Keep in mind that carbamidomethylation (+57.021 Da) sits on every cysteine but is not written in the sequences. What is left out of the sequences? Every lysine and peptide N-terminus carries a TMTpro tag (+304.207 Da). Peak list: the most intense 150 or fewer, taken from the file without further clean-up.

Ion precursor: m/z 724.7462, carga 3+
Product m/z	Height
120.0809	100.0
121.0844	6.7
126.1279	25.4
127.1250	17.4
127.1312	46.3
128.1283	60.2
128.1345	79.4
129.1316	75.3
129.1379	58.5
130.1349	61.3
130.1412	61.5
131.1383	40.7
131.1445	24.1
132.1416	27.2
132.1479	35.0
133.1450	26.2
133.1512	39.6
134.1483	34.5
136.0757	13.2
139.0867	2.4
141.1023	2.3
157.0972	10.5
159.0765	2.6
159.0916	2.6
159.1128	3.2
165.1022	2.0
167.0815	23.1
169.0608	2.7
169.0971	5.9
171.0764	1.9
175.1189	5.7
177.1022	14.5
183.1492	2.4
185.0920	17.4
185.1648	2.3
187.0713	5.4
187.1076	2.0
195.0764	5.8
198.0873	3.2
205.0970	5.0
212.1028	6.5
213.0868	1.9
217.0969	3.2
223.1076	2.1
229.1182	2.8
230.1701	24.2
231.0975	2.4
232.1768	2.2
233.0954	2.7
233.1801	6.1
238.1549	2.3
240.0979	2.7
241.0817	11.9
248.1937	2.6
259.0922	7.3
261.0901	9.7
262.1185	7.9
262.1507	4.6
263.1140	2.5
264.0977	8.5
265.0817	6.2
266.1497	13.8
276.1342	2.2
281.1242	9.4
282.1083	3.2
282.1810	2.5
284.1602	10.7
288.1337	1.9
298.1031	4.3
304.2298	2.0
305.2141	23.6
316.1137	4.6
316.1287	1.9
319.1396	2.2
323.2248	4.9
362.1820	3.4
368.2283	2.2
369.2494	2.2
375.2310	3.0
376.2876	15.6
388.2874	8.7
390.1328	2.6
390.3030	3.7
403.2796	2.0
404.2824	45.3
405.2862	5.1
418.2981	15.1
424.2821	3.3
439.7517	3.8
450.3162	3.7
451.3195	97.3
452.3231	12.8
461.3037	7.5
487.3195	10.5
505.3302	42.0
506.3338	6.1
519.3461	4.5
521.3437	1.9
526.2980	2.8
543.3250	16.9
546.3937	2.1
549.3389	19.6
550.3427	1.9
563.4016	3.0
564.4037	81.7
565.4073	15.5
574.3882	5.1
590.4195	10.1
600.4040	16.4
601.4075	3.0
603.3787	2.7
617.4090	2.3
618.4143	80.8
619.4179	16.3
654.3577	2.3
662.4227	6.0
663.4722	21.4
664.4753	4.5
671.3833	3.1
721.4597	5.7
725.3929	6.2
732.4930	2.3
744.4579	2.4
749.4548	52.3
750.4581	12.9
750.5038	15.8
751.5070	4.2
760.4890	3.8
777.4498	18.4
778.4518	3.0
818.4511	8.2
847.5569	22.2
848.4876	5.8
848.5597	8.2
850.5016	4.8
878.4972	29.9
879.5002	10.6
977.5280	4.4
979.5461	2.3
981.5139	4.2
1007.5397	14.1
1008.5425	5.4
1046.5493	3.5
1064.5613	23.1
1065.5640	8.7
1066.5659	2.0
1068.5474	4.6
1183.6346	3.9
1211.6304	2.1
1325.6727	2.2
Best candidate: VTLMEEGFNPSVIK
Assignment confidence: 99%
Molecular formula: C86[13C]14H164N18[15N]4O28S
Precursor error: +0.5 ppm
Cleavages seen: 13 of 13
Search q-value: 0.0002
Measured neutral mass: 2171.217 Da
Fragment assignments: 120.0809 -> imm(F), 451.3195 -> y1, 564.4037 -> y2, 618.4143 -> b3, 128.1345 -> reporter, 129.1316 -> reporter, 130.1412 -> reporter, 130.1349 -> reporter, 128.1283 -> reporter, 129.1379 -> reporter, 749.4548 -> b4, 127.1312 -> reporter, 404.2824 -> b1, 505.3302 -> b2, 131.1383 -> reporter, 133.1512 -> reporter, 132.1479 -> reporter, 134.1483 -> reporter, 878.4972 -> b5, 132.1416 -> reporter, 133.1450 -> reporter, 126.1279 -> reporter, 131.1445 -> reporter, 305.2141 -> whole tag, 1064.5613 -> b7, 167.0815 -> int(PS-H2O), 847.5569 -> y5, 663.4722 -> y3, 127.1250 -> reporter, 185.0920 -> int(PS), 600.4040 -> b3-H2O, 619.4179 -> b3 13C, 750.5038 -> y4, 376.2876 -> a1, 565.4073 -> y2 13C, 177.1022 -> int(GF-CO), 1007.5397 -> b6, 266.1497 -> int(PSV-H2O), 750.4581 -> b4 13C, 452.3231 -> y1 13C, 241.0817 -> int(EE-H2O), 284.1602 -> int(PSV), 879.5002 -> b5 13C, 157.0972 -> int(PS-CO), 487.3195 -> b2-H2O, 590.4195 -> a3, 261.0901 -> int(ME), 1065.5640 -> b7 13C, 848.5597 -> y5 13C, 262.1185 -> int(FN), 259.0922 -> int(EE), 121.0844 -> imm(F) 13C, 212.1028 -> int(NP), 506.3338 -> b2 13C, 169.0971 -> int(SV-H2O), 721.4597 -> a4, 1008.5425 -> b6 13C, 187.0713 -> int(EG), 405.2862 -> b1 13C, 205.0970 -> int(GF), 850.5016 -> a5, 316.1137 -> int(EEG), 664.4753 -> y3 13C, 298.1031 -> int(EEG-H2O), 751.5070 -> y4 13C, 1183.6346 -> a8, 1046.5493 -> b7-H2O, 424.2821 -> y5++, 159.1128 -> int(SV-CO), 601.4075 -> b3-H2O 13C, 233.0954 -> int(ME-CO), 169.0608 -> int(EG-H2O), 390.1328 -> int(MEE), 159.0765 -> int(EG-CO), 231.0975 -> int(EE-CO), 732.4930 -> y4-H2O, 979.5461 -> a6, 319.1396 -> int(GFN), 1325.6727 -> b9, 1211.6304 -> b8, 546.3937 -> y2-H2O, 1066.5659 -> b7 13C2, 187.1076 -> int(SV)

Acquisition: Species sampled: Rattus norvegicus. Experimental condition: strain: Wistar (RjHan:WI), male; material: liver; fraction: 1. Cleavage enzyme: trypsin. Fragment spectra were generated by HCD and measured on Q Exactive HF.